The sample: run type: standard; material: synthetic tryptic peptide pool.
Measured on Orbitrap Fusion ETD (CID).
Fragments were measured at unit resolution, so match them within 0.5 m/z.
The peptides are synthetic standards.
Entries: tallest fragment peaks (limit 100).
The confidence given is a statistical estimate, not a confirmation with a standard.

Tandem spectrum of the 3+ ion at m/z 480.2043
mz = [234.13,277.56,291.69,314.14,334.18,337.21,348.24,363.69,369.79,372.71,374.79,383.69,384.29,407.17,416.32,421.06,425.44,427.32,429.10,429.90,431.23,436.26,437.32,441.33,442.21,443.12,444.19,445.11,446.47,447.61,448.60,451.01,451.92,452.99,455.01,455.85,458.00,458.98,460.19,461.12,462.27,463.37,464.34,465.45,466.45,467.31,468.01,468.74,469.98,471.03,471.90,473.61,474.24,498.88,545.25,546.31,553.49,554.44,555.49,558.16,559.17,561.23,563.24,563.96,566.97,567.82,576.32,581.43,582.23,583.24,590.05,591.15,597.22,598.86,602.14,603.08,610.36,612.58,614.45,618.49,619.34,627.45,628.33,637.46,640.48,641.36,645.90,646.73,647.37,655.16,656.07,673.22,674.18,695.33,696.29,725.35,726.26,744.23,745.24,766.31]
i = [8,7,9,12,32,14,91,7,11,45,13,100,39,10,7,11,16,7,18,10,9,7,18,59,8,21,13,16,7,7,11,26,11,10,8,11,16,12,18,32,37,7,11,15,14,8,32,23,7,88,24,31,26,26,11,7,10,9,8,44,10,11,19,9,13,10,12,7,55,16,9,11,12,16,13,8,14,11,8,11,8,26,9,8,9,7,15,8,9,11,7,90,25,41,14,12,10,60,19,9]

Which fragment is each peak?
m/z 314.14: y3
m/z 334.18: a3
m/z 337.21: y6 2+
m/z 348.24: b6 2+
m/z 363.69: y7-H2O 2+
m/z 372.71: y7 2+
m/z 383.69: b7 2+
m/z 441.33: b8 2+
m/z 443.12: y4
m/z 498.88: b9 2+
m/z 558.16: y5
m/z 559.17: y5 iso1
m/z 563.24: b10 2+
m/z 582.23: b5
m/z 583.24: b5 iso1
m/z 598.86: b11 2+
m/z 673.22: y6
m/z 674.18: y6 iso1
m/z 695.33: b6
m/z 696.29: b6 iso1
m/z 744.23: y7
m/z 745.24: y7 iso1
m/z 766.31: b7

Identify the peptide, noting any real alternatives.
HHSGYLADDEASH
Chance of being right: 99%

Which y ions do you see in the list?
y3, y4, y5, y6 and y7.

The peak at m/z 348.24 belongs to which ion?
That's b6 2+ at m/z 348.24, in other words the first 6 residues (HHSGYL), charge 2+.

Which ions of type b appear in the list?
b5, b6, b7, b8, b9, b10 and b11.